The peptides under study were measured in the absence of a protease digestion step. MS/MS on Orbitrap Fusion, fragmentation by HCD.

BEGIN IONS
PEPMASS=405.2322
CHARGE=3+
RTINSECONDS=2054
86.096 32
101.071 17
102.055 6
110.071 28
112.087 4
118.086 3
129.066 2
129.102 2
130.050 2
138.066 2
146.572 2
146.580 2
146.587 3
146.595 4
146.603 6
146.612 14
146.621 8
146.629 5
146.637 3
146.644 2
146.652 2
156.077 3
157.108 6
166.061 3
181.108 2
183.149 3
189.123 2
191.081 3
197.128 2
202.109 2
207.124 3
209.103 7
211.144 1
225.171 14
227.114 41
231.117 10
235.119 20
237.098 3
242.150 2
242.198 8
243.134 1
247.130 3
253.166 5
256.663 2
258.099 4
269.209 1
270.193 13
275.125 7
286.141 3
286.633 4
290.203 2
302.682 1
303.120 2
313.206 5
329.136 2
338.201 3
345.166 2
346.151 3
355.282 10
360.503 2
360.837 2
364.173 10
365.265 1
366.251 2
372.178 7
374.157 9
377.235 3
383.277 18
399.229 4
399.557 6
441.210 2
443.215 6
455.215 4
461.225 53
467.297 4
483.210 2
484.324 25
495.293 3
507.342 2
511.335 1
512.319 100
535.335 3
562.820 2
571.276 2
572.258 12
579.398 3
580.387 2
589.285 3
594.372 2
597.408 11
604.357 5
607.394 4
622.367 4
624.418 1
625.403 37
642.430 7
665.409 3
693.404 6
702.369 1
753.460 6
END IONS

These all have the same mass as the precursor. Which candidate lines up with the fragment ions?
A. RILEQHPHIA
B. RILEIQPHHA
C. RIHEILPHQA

B (RILEIQPHHA).

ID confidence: 0.99
Peak labels: {"86.096": "imm(L/I)", "101.071": "imm(Q)", "102.055": "imm(E)", "110.071": "imm(H)", "112.087": "imm(R-NH3)", "207.124": "PH-CO internal", "209.103": "y2-H2O", "227.114": "y2", "231.117": "y4²⁺", "235.119": "PH internal", "242.150": "IQ internal", "242.198": "a2", "243.134": "LE internal", "247.130": "HH-CO internal", "253.166": "b2-NH3", "256.663": "b4²⁺", "270.193": "b2", "275.125": "HH internal", "286.633": "y5-NH3²⁺", "313.206": "b5²⁺", "355.282": "a3", "364.173": "y3", "365.265": "b3-H2O", "366.251": "b3-NH3", "372.178": "PHH internal", "377.235": "b6²⁺", "383.277": "b3", "399.229": "precursor-H2O³⁺", "399.557": "precursor-NH3³⁺", "443.215": "y4-H2O", "461.225": "y4", "484.324": "a4", "495.293": "b4-NH3", "512.319": "b4", "562.820": "b9²⁺", "572.258": "y5-NH3", "589.285": "y5", "597.408": "a5", "607.394": "b5-H2O", "625.403": "b5", "702.369": "y6", "753.460": "b6"}